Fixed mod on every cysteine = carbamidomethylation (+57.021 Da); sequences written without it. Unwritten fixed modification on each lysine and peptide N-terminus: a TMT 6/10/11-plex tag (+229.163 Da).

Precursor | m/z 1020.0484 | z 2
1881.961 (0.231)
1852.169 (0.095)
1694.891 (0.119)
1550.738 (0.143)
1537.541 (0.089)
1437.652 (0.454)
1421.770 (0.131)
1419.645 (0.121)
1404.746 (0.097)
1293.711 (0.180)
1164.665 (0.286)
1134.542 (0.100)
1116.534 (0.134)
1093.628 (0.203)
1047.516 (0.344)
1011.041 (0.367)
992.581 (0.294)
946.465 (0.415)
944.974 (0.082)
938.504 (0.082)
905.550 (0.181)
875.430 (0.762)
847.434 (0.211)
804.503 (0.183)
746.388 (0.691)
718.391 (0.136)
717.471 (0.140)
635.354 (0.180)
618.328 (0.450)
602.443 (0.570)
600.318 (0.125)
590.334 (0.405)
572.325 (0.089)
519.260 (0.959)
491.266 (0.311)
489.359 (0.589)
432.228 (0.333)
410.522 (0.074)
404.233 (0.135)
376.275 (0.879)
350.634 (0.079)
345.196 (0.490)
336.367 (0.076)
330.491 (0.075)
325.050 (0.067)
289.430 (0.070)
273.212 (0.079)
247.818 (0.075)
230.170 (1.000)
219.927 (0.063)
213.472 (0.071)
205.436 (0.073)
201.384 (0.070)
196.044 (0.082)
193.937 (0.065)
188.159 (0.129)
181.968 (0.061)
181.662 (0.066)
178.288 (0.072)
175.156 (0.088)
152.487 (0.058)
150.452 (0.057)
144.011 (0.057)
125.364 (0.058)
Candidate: DSSVQEATSTSDILK (prob. 99%)
Modifications: only the fixed ones | Formula: C80[13C]8H149N19[15N]2O33 | Monoisotopic mass: 2038.0836 Da | Precursor mass error: -0.7 ppm | Matched intensity: 83% | Cleavages seen: 14 of 14 | Protein match: Serine/arginine repetitive matrix protein 1 (Srrm1, Q52KI8) | Neutral mass: 2038.082 Da
Fragment matches: 230.170 (intact tag) | 519.260 (b3+) | 376.275 (y1+) | 875.430 (b6+) | 746.388 (b5+) | 489.359 (y2+) | 602.443 (y3+) | 345.196 (b1+) | 1437.652 (b12+) | 618.328 (b4+) | 946.465 (b7+) | 590.334 (a4+) | 1011.041 (prec-H2O++) | 1047.516 (b8+) | 432.228 (b2+) | 491.266 (a3+) | 992.581 (y7+) | 1164.665 (y9+) | 847.434 (a6+) | 1093.628 (y8+) | 804.503 (y5+) | 905.550 (y6+) | 1293.711 (y10+) | 1550.738 (b13+) | 717.471 (y4+) | 718.391 (a5+) | 404.233 (a2+) | 1116.534 (b9-H2O+) | 1421.770 (y11+) | 600.318 (b4-H2O+) | 1419.645 (b12-H2O+) | 1694.891 (y14+) | 1134.542 (b9+) | 1404.746 (y11-NH3+)

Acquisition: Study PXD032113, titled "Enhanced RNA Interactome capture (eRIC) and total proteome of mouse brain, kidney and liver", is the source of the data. Organism: Mus musculus. Organ cryosections UV-crosslinked (254 nm) or not, lysed, poly(A) RNPs captured on LNA2.T beads and RNase-eluted; SP3 digestion, TMT10plex labelling, high-pH fractionation; nano-LC C18 on Orbitrap Fusion Lumos, positive DDA. Enzyme: trypsin. Run on Orbitrap Fusion Lumos.